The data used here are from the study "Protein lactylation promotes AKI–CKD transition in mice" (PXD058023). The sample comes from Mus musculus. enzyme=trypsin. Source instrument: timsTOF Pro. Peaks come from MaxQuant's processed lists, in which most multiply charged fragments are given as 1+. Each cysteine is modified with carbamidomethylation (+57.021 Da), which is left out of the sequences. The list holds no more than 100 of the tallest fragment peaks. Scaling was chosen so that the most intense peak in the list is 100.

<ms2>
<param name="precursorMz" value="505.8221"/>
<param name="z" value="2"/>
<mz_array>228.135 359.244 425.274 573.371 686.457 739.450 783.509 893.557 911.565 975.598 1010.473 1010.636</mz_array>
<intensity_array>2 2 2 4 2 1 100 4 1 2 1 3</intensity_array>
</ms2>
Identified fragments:
359.244	y3
573.371	y4
686.457	y5
783.509	y6
911.565	y7
228.135	b2
1010.636	p
425.274	int(PIK[+86.0368])
Sequence: VQPIK[+86.0368]LAR 90%
Intensity explained: 94%
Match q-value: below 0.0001
Protein: Small ribosomal subunit protein eS28 (Rps28, P62858)
Precursor neutral mass: 1009.630 Da
Residues the ladder does not order: L6-R8